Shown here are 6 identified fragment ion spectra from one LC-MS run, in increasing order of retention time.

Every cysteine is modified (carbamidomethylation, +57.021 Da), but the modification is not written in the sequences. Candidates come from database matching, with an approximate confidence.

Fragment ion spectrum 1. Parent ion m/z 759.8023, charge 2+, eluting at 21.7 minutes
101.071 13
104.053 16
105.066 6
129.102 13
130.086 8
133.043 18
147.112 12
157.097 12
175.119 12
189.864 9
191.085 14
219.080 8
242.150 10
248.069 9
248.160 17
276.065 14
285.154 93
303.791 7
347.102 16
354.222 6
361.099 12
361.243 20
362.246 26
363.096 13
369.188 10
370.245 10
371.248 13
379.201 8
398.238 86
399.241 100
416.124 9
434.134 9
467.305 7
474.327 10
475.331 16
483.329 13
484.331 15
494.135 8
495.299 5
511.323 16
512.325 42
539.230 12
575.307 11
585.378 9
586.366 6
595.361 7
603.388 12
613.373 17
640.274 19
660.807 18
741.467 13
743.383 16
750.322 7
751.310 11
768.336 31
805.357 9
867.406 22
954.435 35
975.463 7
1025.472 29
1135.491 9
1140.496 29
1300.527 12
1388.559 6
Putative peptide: MSCDASVQTCTMK - firm
Molecular formula: C57H99N17O23S4
Mass error: -5.4 ppm
Intensity explained: 34%
Backbone bonds with an ion: 10 of 12
Peak identities:
954.44,y8
768.34,y6
1140.50,y10
1025.47,y9
867.41,y7
640.27,y5
133.04,imm C(cam)
104.05,imm M
347.10,int. CDA
191.09,a2
363.10,int. SCD
129.10,y1-H2O
101.07,imm Q
361.10,b3-H2O
147.11,y1
539.23,y4
1300.53,y11
751.31,y6-NH3
434.13,int. SCDA
219.08,b2
379.20,y3
494.14,b4
130.09,y1-NH3
750.32,y6-H2O

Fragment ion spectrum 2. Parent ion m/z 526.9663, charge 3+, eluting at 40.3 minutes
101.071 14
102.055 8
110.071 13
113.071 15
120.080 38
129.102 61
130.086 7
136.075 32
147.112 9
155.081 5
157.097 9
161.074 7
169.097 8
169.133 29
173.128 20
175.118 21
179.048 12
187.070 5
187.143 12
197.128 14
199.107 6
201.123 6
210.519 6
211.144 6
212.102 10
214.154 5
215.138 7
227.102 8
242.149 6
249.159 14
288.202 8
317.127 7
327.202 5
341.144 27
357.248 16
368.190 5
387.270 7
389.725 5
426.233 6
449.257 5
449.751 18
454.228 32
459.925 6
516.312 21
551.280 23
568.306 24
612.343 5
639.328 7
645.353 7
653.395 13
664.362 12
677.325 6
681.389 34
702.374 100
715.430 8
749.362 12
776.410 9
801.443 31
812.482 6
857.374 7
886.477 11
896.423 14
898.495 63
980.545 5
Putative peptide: KVPENLPVGEEVLR - firm
Molecular formula: C70H119N19O22
Mass error: -0.4 ppm
Intensity explained: 47%
Backbone bonds with an ion: 9 of 13
Peak identities:
702.37,y6
898.50,y8
681.39,b6
454.23,int. PENL
801.44,y7
341.14,int. PEN
568.31,b5
551.28,b5-NH3
175.12,y1
516.31,y4
449.75,y8++
653.40,a6
664.36,b6-NH3
288.20,y2
102.06,imm E
645.35,y5
387.27,y3
211.14,b2-NH3
389.73,b7++

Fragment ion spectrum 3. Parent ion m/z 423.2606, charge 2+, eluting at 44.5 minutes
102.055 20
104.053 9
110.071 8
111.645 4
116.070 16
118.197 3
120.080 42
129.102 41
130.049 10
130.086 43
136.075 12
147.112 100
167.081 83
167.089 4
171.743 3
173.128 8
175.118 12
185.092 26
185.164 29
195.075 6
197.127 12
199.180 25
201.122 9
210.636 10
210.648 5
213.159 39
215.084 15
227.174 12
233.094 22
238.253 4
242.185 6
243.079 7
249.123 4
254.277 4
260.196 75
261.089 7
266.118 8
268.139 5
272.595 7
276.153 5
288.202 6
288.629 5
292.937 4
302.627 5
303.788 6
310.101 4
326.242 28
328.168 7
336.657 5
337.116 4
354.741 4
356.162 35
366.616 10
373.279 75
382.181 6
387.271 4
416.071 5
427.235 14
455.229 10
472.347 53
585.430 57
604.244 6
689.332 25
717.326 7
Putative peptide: EMLVLIK - good
Molecular formula: C39H72N8O10S
Mass error: -3.0 ppm
Intensity explained: 61%
Backbone bonds with an ion: 5 of 6
Peak identities:
147.11,y1
260.20,y2
373.28,y3
585.43,y5
472.35,y4
130.09,y1-NH3
129.10,y1-H2O
213.16,int. LV
356.16,b3-H2O
185.16,int. LV-CO
326.24,int. LVL
199.18,int. LI-CO
233.09,a2
102.06,a1
227.17,int. LI
455.23,b4-H2O
104.05,imm M
261.09,b2
243.08,b2-H2O
242.19,y2-H2O

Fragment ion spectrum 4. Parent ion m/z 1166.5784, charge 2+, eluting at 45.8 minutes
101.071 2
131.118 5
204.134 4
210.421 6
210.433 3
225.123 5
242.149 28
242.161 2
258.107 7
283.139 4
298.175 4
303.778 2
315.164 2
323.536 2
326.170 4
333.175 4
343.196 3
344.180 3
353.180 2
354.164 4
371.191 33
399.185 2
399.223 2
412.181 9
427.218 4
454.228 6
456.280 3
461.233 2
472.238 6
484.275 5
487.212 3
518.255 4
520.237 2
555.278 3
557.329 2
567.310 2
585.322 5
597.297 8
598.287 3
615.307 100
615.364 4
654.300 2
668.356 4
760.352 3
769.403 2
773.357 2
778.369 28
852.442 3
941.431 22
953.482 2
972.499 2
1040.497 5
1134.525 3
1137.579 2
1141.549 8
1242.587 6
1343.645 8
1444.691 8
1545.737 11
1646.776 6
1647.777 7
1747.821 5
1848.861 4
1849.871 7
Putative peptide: LQEITTTTTTTTVYYPGQEGK - firm
Molecular formula: C102H162N24O38
Mass error: -2.5 ppm
Intensity explained: 85%
Backbone bonds with an ion: 18 of 20
Peak identities:
615.31,y6
371.19,b3
778.37,y7
242.15,b2
941.43,y8
1545.74,y14
412.18,int. PGQE
1444.69,y13
1141.55,y10
1343.65,y12
597.30,y6-H2O
258.11,int. QE
1647.78,y15 isotope
1849.87,y17 isotope
1646.78,y15
1242.59,y11
472.24,int. QEIT
585.32,b5
1040.50,y9
1747.82,y16
225.12,b2-NH3
484.28,b4
1848.86,y17
354.16,b3-NH3
326.17,int. EIT-H2O
204.13,y2
518.26,y5
333.18,y3
668.36,b6-H2O
283.14,int. PGQ
456.28,a4
598.29,y6-NH3
344.18,int. EIT
343.20,a3
760.35,y7-H2O
567.31,b5-H2O
315.16,y3-H2O
769.40,b7-H2O
353.18,b3-H2O
101.07,imm Q
461.23,y4
557.33,a5

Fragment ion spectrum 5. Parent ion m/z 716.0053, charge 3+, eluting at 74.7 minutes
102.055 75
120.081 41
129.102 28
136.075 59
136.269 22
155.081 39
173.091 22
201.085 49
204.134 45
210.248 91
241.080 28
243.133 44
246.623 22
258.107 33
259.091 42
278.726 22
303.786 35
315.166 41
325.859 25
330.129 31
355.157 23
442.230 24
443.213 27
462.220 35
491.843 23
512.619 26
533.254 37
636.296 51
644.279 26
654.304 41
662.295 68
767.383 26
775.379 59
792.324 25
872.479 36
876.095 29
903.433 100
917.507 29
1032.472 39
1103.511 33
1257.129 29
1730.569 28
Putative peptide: EELQTALEEAEGALEAEEGK - good
Molecular formula: C89H144N22O39
Mass error: -0.9 ppm
Intensity explained: 60%
Backbone bonds with an ion: 9 of 19
Peak identities:
903.43,y9
102.06,a1
662.30,y6
775.38,y7
201.09,int. EA
204.13,y2
243.13,int. EL
259.09,b2
315.17,y3-H2O
654.30,b6-H2O
1032.47,y10
155.08,int. TA-H2O
533.25,y5
462.22,y4
1103.51,y11
258.11,int. AEG
330.13,int. EEA
129.10,y1-H2O
241.08,b2-H2O
443.21,y9-H2O++
767.38,b7-H2O
644.28,y6-H2O
173.09,int. TA

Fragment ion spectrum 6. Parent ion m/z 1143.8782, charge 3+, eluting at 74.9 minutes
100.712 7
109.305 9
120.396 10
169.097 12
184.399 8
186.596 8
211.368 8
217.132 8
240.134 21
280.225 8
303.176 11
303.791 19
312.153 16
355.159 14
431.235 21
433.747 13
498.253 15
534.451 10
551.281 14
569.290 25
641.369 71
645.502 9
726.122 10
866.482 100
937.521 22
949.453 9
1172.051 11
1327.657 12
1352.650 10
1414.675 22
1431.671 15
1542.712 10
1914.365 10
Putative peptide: DTLPAAPASDPFAQFMNIQSSSDTAPQPIQQR - good
Molecular formula: C148H229N41O51S
Mass error: -5.2 ppm
Intensity explained: 66%
Backbone bonds with an ion: 9 of 31
Peak identities:
866.48,y7
641.37,y5
569.29,b6
937.52,y8
1414.68,y13
240.13,int. PAA
431.24,y3
312.15,b3-H2O
498.25,b5
551.28,b6-H2O
433.75,y7++
1327.66,y12
169.10,int. PA
303.18,y2

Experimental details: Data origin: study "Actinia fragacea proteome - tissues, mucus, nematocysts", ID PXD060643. The biological source of the sample is Actinia fragacea. The sample was digested using trypsin. Tandem mass spectra were obtained on Q Exactive HF by means of HCD fragmentation.